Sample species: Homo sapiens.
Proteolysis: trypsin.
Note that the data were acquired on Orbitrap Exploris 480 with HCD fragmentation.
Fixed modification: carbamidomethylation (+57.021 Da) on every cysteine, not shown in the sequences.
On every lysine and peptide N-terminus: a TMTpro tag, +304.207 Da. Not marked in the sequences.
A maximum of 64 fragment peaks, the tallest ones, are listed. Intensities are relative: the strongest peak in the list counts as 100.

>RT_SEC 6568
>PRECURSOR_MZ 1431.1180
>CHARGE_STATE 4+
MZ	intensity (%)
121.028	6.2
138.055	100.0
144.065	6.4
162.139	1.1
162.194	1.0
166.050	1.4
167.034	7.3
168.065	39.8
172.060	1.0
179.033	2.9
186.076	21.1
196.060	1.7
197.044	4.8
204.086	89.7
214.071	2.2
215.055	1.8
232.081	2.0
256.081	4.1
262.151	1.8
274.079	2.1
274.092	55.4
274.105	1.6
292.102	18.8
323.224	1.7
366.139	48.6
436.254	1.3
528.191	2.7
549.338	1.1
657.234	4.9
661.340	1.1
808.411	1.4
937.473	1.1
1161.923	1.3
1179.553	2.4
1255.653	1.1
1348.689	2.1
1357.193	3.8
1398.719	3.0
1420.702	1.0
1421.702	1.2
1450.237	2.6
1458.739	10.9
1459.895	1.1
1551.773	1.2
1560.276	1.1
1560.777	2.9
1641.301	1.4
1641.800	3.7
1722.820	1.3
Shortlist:
#1 MLNTSSLLEQLNEQFNWVSR carrying about 3008 Da of N-glycan of unsettled composition (prob. 90%)
Neutral mass: 5720.443 Da
Peak assignments:
* 262.151 = y2
* 661.340 = y5
* 808.411 = y6
* 1179.553 = y9
* 1420.702 = y11
* 436.254 = b1
* 549.338 = b2
* 138.055 = HexNAc fragment
* 144.065 = HexNAc fragment
* 168.065 = HexNAc-2H2O
* 186.076 = HexNAc-H2O
* 204.086 = HexNAc
* 274.092 = NeuAc-H2O
* 292.102 = NeuAc
* 366.139 = HexHexNAc
* 528.191 = Hex2HexNAc
* 657.234 = HexHexNAcNeuAc
* 1357.193 = Y0++
* 1458.739 = Y1++
* 1560.276 = Y2++
* 1641.301 = Y3++
* 1421.702 = y11 isotope
* 1560.777 = Y2++ isotope
* 1641.800 = Y3++ isotope